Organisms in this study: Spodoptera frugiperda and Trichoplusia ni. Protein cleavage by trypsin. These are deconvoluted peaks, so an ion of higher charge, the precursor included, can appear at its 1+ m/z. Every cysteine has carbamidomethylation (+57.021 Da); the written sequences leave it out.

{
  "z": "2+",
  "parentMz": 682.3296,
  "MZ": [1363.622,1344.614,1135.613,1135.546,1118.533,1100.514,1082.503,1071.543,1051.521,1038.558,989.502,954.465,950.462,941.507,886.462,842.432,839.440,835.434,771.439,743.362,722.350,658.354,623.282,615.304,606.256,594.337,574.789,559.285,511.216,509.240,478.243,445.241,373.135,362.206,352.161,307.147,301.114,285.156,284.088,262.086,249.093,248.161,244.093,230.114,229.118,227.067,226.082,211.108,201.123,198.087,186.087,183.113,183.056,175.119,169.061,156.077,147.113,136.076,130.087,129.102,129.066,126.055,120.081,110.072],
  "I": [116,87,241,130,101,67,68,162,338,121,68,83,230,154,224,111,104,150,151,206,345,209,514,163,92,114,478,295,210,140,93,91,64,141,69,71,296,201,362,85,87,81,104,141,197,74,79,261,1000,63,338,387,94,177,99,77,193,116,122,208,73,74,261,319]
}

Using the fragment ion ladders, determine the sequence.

For precursor m/z 682.3296 and charge 2+: neutral mass 1362.645 Da.

y series, read from the C-terminus, beginning at water plus a proton (19.018):
y1 147.113: +128.095 = K
y2 248.161: +101.048 = T
y3 362.206: +114.045 = N
y4 509.240: +147.034 = M(+15.99)
y5 623.282: +114.042 = N
y6 722.350: +99.068 = V
y7 835.434: +113.084 = L/I
y8 950.462: +115.028 = D
y10 1135.546: +185.084 = a gap consistent with A + N, or G + Q
The whole peptide (MH+) lies 228.11 above the last y ion, matching a gap consistent with D + L/I, or E + V, or M + P

Combined: (228.11 Da)(185.084 Da)DLVNM[+15.9949]NTK. These steps give only the mass of each gap. Any L could be I.

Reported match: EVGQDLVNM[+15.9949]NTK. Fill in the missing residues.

Gap 228.11 -> EV (228.111)
Gap 185.084 -> GQ (185.080)
The whole peptide comes to 1362.645 Da, against 1362.645 measured.

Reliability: 99%
Explained peaks: 147.113 [y(1)], 248.161 [y(2)], 362.206 [y(3)], 509.240 [y(4)], 623.282 [y(5)], 722.350 [y(6)], 835.434 [y(7)], 950.462 [y(8)], 1135.546 [y(10)], 229.118 [b(2)], 129.102 [y(1)-H2O], 130.087 [y(1)-NH3], 445.241 [y(4)-CH4SO], 559.285 [y(5)-CH4SO], 606.256 [y(5)-NH3], 658.354 [y(6)-CH4SO], 771.439 [y(7)-CH4SO], 886.462 [y(8)-CH4SO], 1071.543 [y(10)-CH4SO], 211.108 [b(2)-H2O], 511.216 [b(5)-H2O], 201.123 [a(2)], 285.156 [internal-VGQ], 301.114 [internal-GQD]